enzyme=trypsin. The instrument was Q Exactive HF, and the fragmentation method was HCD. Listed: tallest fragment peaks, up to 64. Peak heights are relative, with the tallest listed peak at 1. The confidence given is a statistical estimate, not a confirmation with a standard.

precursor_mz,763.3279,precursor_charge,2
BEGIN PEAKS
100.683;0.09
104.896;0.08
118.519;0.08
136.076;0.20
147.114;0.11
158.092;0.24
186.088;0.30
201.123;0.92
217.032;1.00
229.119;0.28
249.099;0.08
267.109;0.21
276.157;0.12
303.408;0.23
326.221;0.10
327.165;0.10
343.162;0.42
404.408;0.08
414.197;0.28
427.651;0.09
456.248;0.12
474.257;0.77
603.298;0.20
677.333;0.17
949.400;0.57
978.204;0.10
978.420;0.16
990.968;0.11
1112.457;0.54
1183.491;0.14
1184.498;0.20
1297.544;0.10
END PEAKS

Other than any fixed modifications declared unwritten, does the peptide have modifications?
No, there is none to report.

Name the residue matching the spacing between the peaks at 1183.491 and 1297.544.
The gap amounts to 114.053; the matching residue is asparagine (N) at residue mass 114.043.

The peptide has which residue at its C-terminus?
Lysine (K)

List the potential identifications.
DINAYNCEEPTEK (firm)

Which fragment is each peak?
{"y1": 147.114, "y2": 276.157, "y4": 474.257, "y5": 603.298, "y8": 949.400, "y9": 1112.457, "y10": 1183.491, "y11": 1297.544, "b2": 229.119, "b3": 343.162, "b4": 414.197, "y4-H2O": 456.248, "a2": 201.123, "internal-NA-CO": 158.092, "internal-NA": 186.088, "imm Y": 136.076, "y10 isotope": 1184.498}

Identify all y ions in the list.
y1, y2, y4, y5, y8, y9, y10 and y11.

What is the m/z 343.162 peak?
The peak at m/z 343.162 is assigned to b3, which represents the first 3 residues (DIN), charge 1+.